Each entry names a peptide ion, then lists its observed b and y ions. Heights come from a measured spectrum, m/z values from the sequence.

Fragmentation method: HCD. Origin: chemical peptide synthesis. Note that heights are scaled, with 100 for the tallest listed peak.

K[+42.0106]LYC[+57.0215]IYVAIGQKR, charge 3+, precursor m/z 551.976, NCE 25
175.119 2 y1
284.197 17 b2
301.193 4 y5²⁺
336.711 6 y6²⁺
386.245 2 y7²⁺
431.272 1 y3
442.223 6 b6²⁺
447.260 3 b3
467.777 2 y8²⁺
488.294 16 y4
491.757 7 b7²⁺
524.319 3 y9²⁺
527.276 2 b8²⁺
601.378 11 y5
604.334 15 y10²⁺
607.291 4 b4
672.415 20 y6
685.866 100 y11²⁺
720.375 12 b5
742.408 19 y12²⁺
771.484 9 y7
883.438 11 b6
934.547 7 y8
982.507 3 b7
1047.631 2 y9
1053.544 4 b8

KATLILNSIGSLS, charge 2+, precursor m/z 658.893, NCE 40
106.050 24 y1
200.139 24 b2
219.134 81 y2
301.187 17 b3
414.271 49 b4
421.261 36 b8²⁺
527.355 100 b5
606.372 6 b12²⁺
640.439 66 b6
754.482 47 b7
841.514 100 b8
954.598 10 b9
1011.620 11 b10
1098.652 7 b11

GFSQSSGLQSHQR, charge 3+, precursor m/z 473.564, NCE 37
175.119 33 y1
205.097 43 b2
220.622 5 y3²⁺
264.138 6 y4²⁺
292.129 8 b3
303.178 33 y2
328.167 10 y5²⁺
384.709 11 y6²⁺
413.220 22 y7²⁺
440.236 33 y3
456.736 17 y8²⁺
500.252 22 y9²⁺
527.268 100 y4
607.797 3 y11²⁺
655.327 75 y5
768.411 14 y6
825.433 38 y7
912.465 33 y8
999.497 44 y9

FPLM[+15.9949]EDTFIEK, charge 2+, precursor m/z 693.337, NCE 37
147.113 100 y1
245.128 85 b2
276.155 89 y2
319.181 2 y5²⁺
358.213 9 b3
389.239 61 y3
505.248 12 b4
536.308 35 y4
571.276 9 y9²⁺
619.802 38 y10²⁺
634.291 9 b5
637.356 55 y5
749.317 15 b6
752.383 32 y6
850.365 48 b7
881.425 55 y7
997.434 11 b8
1028.460 55 y8
1141.545 24 y9
1238.597 3 y10

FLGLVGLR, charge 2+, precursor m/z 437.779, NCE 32
175.119 7 y1
261.160 9 b2
318.181 9 b3
345.224 9 y3
444.293 16 y4
557.377 5 y5
614.398 100 y6
727.482 13 y7

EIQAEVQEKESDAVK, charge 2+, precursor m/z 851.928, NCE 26
147.113 36 y1
243.134 10 b2
246.181 19 y2
317.218 39 y3
371.193 32 b3
432.245 4 y4
442.230 18 b4
519.277 21 y5
566.796 3 y10²⁺
571.272 39 b5
631.317 15 y11²⁺
648.320 22 y6
666.836 24 y12²⁺
670.341 27 b6
693.823 8 b12²⁺
729.341 27 b13²⁺
730.865 100 y13²⁺
776.415 26 y7
778.876 3 b14²⁺
787.407 27 y14²⁺
798.399 12 b7
905.457 30 y8
927.442 14 b8
1033.516 60 y9
1132.584 58 y10
1184.579 13 b10
1261.627 41 y11
1332.664 45 y12
1386.638 21 b12
1457.675 5 b13
1460.723 10 y13
1556.744 9 b14

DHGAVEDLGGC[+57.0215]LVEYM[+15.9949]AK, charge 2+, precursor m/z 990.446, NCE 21
253.093 100 b2
381.152 67 b4
480.220 67 b5
528.249 67 y4
609.263 67 b6
657.291 67 y5
724.290 67 b7
837.374 67 b8
894.395 33 b9
932.932 67 y17²⁺
1143.517 67 y10
1500.671 33 y13
1727.798 33 y16